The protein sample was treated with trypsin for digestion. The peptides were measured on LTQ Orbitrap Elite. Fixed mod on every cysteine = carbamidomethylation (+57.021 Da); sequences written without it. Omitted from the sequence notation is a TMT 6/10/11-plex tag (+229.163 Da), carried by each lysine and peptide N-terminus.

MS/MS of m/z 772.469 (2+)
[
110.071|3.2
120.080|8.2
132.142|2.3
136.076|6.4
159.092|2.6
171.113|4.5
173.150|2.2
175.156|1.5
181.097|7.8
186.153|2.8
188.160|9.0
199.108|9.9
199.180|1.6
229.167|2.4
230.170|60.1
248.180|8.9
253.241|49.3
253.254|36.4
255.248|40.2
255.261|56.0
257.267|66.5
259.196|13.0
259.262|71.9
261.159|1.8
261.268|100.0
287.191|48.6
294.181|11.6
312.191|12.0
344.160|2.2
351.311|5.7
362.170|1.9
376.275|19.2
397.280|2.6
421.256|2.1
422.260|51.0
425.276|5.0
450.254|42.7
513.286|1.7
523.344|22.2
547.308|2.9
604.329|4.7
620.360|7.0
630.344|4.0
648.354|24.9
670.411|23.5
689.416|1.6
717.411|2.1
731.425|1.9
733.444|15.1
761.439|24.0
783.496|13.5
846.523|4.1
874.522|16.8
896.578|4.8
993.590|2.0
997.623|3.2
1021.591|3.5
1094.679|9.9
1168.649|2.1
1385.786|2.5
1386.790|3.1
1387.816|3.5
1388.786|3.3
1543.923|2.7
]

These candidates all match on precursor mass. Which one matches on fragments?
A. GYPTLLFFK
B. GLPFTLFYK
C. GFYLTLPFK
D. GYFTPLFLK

A, peptide GYPTLLFFK. Tally of matched b and y ions: 15 for A, 3 for B, 5 for C and 5 for D.

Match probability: 99%
Assigned peaks:
immonium F: 120.080
immonium Y: 136.076
cleaved tag: 230.170
a1: 259.196
b1: 287.191
int. PTL-H2O: 294.181
int. PTL: 312.191
int. YPT-H2O: 344.160
int. YPT: 362.170
y1: 376.275
a2: 422.260
int. PTLL: 425.276
b2: 450.254
y2: 523.344
b3: 547.308
a4: 620.360
b4-H2O: 630.344
b4: 648.354
y3: 670.411
a5: 733.444
b5: 761.439
y4: 783.496
a6: 846.523
b6: 874.522
y5: 896.578
a7: 993.590
y6: 997.623
b7: 1021.591
y7: 1094.679
b8: 1168.649
precursor: 1543.923